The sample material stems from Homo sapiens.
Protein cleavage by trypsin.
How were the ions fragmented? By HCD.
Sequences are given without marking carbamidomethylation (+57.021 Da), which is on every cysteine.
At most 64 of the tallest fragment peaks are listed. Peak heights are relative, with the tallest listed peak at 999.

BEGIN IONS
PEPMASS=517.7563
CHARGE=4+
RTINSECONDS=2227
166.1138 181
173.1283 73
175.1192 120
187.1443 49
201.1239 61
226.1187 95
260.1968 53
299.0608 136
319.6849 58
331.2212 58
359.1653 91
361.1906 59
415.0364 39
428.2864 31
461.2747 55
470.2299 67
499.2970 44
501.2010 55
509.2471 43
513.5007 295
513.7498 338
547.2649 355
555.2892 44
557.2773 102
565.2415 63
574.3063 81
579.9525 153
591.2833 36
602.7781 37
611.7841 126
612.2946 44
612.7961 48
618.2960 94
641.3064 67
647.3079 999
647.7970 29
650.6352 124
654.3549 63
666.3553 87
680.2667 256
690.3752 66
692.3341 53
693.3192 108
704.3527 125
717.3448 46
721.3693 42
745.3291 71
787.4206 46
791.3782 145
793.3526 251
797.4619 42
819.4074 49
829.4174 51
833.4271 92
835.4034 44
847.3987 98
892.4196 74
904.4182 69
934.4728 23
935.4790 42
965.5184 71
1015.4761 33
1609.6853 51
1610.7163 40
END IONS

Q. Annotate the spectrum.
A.
647.31,y17^3
547.26,y10^2
513.75,precursor-17^4 13C
513.50,precursor-17^4
166.11,y2^2
579.95,y15^3
791.38,y14^2
611.78,y11^2
704.35,y6-17
175.12,y1
693.32,y12^2
557.28,y5-17
618.30,y16^3
359.17,int. SDR
666.36,b6-17
574.31,y5
470.23,y8^2
361.19,y6^2
331.22,y2
829.42,b7-17
721.37,y6
602.78,y11-18^2
1015.48,b9-17

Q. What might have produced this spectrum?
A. KSDRPVYEGPSMFGGERR
Chance of being right: 99%
Other candidates: -